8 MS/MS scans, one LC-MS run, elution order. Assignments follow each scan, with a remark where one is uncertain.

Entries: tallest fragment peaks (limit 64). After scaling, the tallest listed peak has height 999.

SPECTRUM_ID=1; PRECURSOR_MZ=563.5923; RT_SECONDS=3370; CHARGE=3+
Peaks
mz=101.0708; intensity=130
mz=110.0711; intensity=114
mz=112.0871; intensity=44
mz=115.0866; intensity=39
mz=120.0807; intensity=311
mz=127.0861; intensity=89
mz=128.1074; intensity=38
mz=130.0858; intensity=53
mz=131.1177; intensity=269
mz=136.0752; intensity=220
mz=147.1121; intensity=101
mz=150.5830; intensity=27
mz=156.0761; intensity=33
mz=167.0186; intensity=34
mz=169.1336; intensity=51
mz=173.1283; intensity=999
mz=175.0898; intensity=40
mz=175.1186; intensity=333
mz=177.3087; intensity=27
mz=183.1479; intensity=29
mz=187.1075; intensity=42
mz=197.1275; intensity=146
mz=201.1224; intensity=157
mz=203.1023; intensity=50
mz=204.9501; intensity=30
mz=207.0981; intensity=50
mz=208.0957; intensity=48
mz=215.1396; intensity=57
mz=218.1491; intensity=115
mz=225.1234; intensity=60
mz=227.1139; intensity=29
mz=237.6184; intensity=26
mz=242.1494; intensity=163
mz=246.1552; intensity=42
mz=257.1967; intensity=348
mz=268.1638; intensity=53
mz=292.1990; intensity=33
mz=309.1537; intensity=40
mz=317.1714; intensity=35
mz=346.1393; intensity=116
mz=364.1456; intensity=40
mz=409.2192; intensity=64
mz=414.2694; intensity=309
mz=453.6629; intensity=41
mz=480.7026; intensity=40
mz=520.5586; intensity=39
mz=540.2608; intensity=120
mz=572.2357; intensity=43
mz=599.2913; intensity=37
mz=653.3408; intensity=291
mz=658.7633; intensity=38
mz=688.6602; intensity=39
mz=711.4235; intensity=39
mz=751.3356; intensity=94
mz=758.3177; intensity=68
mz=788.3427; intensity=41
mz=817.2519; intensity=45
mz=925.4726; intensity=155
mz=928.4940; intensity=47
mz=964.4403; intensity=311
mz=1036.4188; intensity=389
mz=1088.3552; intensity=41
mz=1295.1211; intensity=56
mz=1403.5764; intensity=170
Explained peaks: 101.0708: immonium Q, 112.0871: immonium R-NH3, 136.0752: immonium Y, 175.1186: y1, 225.1234: b2-NH3, 242.1494: b2, 246.1552: y2, 409.2192: y3, 480.7026: y8²⁺, 540.2608: y4, 653.3408: y5, 658.7633: y12-H2O²⁺, 788.3427: y14²⁺, 1036.4188: b10
Call: LQLESGTGPDLMYAR with a calcium ion in place of two protons (+37.947 Da) (unlocalised) (90%)

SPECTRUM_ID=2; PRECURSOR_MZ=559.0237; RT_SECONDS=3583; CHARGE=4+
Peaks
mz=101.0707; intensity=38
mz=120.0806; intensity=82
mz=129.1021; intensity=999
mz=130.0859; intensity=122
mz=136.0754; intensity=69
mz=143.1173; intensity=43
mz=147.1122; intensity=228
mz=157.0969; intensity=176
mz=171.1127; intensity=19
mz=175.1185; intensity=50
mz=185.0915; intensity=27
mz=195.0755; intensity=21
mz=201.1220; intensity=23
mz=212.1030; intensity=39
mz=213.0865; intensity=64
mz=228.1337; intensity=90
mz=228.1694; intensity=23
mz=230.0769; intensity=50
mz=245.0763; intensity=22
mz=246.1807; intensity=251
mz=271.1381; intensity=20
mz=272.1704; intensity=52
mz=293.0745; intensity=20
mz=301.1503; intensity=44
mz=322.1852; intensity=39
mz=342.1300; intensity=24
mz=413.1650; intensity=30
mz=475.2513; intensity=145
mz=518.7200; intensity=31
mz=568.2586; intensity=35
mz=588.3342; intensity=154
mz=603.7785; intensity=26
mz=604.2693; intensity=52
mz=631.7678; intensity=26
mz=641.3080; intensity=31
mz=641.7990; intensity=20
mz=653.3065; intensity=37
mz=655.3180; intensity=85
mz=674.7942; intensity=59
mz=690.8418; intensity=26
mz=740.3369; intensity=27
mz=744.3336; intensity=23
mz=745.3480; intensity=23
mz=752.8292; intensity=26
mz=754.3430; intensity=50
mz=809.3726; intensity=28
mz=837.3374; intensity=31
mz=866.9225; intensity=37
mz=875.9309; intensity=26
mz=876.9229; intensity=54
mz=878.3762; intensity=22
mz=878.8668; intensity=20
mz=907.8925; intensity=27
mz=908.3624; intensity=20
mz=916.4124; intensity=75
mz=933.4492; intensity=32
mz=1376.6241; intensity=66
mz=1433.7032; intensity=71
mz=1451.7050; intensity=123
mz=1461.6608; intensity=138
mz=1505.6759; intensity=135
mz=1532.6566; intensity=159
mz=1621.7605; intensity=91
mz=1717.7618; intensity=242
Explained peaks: no assignments
Call: not identified

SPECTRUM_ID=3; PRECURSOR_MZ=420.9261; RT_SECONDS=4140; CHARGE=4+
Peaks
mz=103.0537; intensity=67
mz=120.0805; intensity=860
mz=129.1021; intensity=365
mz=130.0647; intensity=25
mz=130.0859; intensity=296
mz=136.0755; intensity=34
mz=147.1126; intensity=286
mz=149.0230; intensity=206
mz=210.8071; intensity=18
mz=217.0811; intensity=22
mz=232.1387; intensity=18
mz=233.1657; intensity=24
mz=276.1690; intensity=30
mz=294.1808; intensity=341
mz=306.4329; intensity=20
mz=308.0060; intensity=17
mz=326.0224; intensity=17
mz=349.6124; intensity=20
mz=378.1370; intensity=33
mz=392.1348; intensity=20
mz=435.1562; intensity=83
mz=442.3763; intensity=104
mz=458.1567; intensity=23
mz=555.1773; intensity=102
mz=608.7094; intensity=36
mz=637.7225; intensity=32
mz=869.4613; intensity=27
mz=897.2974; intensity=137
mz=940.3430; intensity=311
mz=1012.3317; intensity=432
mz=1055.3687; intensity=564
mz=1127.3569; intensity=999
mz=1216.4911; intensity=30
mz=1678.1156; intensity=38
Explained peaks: 120.0805: immonium F, 129.1021: y1-H2O, 130.0859: y1-NH3, 147.1126: y1, 217.0811: b2, 276.1690: y2-H2O, 294.1808: y2, 897.2974: b7, 1012.3317: b8, 1127.3569: b9
Call: SENVWENDDFIFK plus a calcium ion in place of two protons (+37.947 Da), site not determined (90%)

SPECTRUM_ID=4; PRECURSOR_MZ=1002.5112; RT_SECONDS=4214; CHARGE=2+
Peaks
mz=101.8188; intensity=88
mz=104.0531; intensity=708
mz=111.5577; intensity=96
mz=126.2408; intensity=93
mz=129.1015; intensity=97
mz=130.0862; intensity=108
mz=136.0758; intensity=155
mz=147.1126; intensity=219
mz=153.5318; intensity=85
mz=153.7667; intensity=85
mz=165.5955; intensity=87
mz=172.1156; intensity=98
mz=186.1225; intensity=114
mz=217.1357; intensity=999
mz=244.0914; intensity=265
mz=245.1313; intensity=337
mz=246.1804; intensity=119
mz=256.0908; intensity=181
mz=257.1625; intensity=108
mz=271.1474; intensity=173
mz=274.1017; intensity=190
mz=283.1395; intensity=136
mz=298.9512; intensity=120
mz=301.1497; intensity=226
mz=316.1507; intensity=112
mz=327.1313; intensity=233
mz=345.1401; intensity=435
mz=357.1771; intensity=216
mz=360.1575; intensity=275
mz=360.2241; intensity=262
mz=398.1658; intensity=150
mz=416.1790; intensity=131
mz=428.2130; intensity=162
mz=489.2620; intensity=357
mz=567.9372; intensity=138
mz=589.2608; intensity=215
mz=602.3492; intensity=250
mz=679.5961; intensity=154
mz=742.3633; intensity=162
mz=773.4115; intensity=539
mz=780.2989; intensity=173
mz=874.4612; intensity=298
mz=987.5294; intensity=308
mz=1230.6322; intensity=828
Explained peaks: 104.0531: immonium M, 129.1015: y1-H2O, 130.0862: y1-NH3, 147.1126: y1, 217.1357: a2, 244.0914: int N(+0.98)Q, 245.1313: b2, 246.1804: y2, 256.0908: int DSA-H2O, 274.1017: int DSA, 301.1497: int SAAA, 316.1507: int LDS, 345.1401: int DSAA, 357.1771: int LN(+0.98)Q, 360.1575: b3, 360.2241: y3, 428.2130: int ALN(+0.98)Q, 489.2620: y4, 589.2608: b6, 602.3492: y5, 773.4115: y7, 874.4612: y8, 1230.6322: y11
Call: MLDSAAALN(+0.98)QITGNIENVK isolated at M+1 (70%); MLDSAAALNQ(+0.98)ITGNIENVK isolated at M+1 (20%)

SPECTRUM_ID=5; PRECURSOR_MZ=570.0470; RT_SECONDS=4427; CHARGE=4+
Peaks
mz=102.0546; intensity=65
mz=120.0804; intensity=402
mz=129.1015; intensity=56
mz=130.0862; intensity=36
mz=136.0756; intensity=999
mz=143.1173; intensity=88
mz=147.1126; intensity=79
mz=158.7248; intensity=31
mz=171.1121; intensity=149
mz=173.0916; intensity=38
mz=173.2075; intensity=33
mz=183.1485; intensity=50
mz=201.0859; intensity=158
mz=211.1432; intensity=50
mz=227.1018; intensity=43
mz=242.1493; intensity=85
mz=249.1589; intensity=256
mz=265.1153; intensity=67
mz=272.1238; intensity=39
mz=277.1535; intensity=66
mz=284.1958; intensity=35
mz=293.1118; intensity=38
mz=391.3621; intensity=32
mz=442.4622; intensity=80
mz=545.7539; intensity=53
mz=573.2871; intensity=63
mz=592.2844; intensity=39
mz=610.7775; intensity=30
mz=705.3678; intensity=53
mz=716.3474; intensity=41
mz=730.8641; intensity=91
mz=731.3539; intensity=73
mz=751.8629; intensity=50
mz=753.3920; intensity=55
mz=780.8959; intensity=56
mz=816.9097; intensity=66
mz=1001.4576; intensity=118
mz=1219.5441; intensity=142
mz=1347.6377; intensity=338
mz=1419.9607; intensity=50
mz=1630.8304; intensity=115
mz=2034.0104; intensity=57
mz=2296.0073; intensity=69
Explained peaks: 102.0546: immonium E, 129.1015: y1-H2O, 130.0862: y1-NH3, 136.0756: immonium Y, 143.1173: int AV-CO, 147.1126: y1, 171.1121: int AV, 173.0916: int EA-CO, 183.1485: int LP-CO, 201.0859: int EA, 211.1432: int LP, 227.1018: int PE, 242.1493: int AAV, 249.1589: a2, 265.1153: int YE-CO, 272.1238: int EAA, 277.1535: b2, 284.1958: int AVL, 293.1118: int YE, 573.2871: y5, 730.8641: y13²⁺, 1347.6377: y12, 1630.8304: y15
Call: LYEAAVAVLPIVVEAQPEAEK with a calcium ion in place of two protons (+37.947 Da); the site is not settled (40%); something else (60%)

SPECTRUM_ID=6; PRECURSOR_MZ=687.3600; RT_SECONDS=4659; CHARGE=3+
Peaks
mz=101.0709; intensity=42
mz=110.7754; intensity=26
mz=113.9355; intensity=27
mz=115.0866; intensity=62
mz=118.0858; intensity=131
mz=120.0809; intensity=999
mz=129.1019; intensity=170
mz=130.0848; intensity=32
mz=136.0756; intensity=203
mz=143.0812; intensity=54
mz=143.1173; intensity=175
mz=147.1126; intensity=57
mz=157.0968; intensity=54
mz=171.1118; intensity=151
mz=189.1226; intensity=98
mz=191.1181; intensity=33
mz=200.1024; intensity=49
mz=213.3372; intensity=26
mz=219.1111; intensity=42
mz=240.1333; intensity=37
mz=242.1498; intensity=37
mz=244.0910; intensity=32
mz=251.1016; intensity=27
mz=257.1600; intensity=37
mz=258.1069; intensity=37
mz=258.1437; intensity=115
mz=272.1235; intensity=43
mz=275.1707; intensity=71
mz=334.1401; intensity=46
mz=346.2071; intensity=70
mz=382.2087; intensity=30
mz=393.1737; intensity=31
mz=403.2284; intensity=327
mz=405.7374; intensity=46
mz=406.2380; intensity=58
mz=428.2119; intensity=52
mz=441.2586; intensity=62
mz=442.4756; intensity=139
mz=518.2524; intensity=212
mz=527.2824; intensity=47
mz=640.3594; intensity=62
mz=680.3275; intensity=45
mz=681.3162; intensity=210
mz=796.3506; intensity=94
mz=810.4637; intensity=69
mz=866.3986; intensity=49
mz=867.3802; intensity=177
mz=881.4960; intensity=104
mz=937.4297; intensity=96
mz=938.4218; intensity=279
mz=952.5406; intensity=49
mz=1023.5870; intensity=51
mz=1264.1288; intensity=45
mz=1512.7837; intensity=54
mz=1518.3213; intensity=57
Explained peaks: 101.0709: immonium Q, 115.0866: int AA-CO, 129.1019: a2, 130.0848: y1-NH3, 136.0756: immonium Y, 143.0812: int AA, 143.1173: int IG-CO, 147.1126: y1, 157.0968: b2, 171.1118: int IG, 200.1024: int AQ, 242.1498: int IGA, 244.0910: int N(+0.98)GA, 257.1600: y2-H2O, 258.1069: int AAD, 258.1437: y2-NH3, 272.1235: int VGD, 275.1707: y2, 346.2071: y3, 403.2284: y4, 428.2119: b5, 518.2524: y5, 527.2824: b6, 640.3594: b7, 681.3162: y6, 796.3506: y7, 810.4637: b9, 867.3802: y8, 881.4960: b10, 938.4218: y9, 952.5406: b11, 1023.5870: b12
Call: VGVGDVLIGAAAVAADYN(+0.98)GAQK (99%)
Stretches of unproven order: V1-G2, V3-D5, I8-G9

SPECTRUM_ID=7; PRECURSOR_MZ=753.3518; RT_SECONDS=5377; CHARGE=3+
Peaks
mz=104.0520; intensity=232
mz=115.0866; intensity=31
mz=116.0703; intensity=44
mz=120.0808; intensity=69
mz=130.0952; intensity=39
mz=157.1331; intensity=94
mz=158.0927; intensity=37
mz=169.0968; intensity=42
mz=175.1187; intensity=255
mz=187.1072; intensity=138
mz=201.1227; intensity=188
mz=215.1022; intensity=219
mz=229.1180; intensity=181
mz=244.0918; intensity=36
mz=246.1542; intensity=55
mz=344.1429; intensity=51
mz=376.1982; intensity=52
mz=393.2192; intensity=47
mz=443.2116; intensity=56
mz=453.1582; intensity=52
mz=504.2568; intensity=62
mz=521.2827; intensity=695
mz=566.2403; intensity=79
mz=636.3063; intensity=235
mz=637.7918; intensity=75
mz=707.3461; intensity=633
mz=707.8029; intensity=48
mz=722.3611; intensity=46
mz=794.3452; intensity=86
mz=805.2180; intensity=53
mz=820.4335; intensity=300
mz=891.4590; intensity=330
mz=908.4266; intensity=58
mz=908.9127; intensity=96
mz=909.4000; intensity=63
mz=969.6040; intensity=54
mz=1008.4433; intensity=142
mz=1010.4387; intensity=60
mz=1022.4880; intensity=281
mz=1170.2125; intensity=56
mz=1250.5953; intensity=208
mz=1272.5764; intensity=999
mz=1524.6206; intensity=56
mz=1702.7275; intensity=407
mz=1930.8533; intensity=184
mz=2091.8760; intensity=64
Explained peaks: 104.0520: immonium M, 120.0808: immonium F, 158.0927: y1-NH3, 175.1187: y1, 187.1072: a2, 201.1227: int LS, 215.1022: b2, 229.1180: int DI, 244.0918: int DQ, 246.1542: y2, 344.1429: int DID, 376.1982: y3-NH3, 393.2192: y3, 443.2116: b4, 453.1582: int SID(+21.98)D, 504.2568: y4-NH3, 521.2827: y4, 636.3063: y5, 707.3461: y6, 820.4335: y7, 891.4590: y8, 908.4266: y16²⁺, 1008.4433: b9, 1022.4880: y18²⁺, 1250.5953: y11, 1702.7275: y15, 1930.8533: y17
Call: VDIDLSIDDPMMALADQFAR, carrying a sodium ion in place of a proton (+21.982 Da) at an undetermined site (90%)

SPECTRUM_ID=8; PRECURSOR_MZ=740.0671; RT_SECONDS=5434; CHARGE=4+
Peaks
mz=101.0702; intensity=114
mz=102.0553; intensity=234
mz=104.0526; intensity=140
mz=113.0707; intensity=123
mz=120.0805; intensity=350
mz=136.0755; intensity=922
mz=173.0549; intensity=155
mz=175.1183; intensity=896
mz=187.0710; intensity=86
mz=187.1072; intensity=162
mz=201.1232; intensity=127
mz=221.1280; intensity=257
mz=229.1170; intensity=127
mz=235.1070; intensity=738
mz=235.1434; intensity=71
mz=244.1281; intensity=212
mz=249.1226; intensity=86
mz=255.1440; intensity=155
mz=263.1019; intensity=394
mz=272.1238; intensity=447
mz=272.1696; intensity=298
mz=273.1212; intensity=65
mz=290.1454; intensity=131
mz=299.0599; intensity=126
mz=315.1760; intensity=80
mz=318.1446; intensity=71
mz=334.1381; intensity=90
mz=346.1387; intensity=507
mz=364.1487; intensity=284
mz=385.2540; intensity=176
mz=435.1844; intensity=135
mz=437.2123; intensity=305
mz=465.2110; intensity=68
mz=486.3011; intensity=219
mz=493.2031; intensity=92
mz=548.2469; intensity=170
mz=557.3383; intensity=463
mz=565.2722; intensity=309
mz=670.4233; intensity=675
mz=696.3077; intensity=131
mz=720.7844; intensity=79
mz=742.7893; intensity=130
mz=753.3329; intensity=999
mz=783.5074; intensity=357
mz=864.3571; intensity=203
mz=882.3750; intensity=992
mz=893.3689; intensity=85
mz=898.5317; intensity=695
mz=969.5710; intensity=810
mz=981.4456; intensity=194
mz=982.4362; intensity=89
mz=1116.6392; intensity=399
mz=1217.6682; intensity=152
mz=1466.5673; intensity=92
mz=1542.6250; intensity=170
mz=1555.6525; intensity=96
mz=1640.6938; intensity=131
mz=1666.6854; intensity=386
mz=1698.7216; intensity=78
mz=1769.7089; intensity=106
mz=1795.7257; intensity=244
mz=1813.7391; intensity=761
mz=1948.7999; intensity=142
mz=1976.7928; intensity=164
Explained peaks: 101.0702: immonium Q, 102.0553: immonium E, 104.0526: immonium M, 120.0805: immonium F, 136.0755: immonium Y, 173.0549: b2, 175.1183: y1, 187.0710: int GE, 201.1232: int TV, 229.1170: int VE, 235.1070: int FD-CO, 244.1281: a3, 263.1019: int FD, 272.1238: b3, 273.1212: y2-NH3, 290.1454: y2, 437.2123: y3, 548.2469: y4-NH3, 565.2722: y4, 696.3077: y5, 753.3329: y6, 864.3571: y7-H2O, 882.3750: y7, 981.4456: y8, 1466.5673: b14-H2O, 1666.6854: b16-H2O, 1795.7257: b17-H2O, 1813.7391: b17, 1948.7999: a18, 1976.7928: b18
Call: DGVIDVGEAQTMETVTEYVEGMQFDR with a calcium ion in place of two protons (+37.947 Da); the site is not settled (40%); something else (60%)

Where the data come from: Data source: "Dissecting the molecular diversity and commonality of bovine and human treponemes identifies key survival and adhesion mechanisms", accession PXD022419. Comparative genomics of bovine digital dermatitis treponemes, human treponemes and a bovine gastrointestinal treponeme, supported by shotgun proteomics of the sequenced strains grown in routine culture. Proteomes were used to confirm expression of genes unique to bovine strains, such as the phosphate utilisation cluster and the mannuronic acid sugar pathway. Conditions of this sample: material: cell pellet. The enzyme used for digestion was trypsin. Spectra were acquired on Q Exactive.